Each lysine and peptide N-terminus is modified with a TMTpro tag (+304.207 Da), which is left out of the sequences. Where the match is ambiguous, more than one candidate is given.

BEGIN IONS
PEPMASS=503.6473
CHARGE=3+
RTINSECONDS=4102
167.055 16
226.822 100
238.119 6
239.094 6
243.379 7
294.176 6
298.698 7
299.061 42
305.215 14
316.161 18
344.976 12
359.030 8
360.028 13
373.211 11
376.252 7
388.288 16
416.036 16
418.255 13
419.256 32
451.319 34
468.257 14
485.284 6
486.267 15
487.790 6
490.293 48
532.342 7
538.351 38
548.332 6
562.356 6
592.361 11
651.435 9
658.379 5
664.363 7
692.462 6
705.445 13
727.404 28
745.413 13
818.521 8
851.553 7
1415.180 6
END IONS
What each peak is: 451.319 = y1 +K | 538.351 = y2 +S | 651.435 = y3 +L | 851.553 = y5 +SL | 376.252 = b1 +A | 490.293 = b2 +N | 658.379 = b4 +PA | 745.413 = b5 +S | 727.404 = b5-H2O | 305.215 = whole tag
Hits: {"ANPASLLSK": "99%"}
Modifications: only the fixed ones | Molecular formula: C55[13C]14H119N13[15N]4O19 | Error: -1.2 ppm | Share of listed intensity explained: 32% | Backbone bonds with an ion: 7 of 8 | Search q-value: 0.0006 | Observed mass: 1507.920 Da

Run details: The protease here was trypsin. The peptides were measured on Orbitrap Fusion Lumos.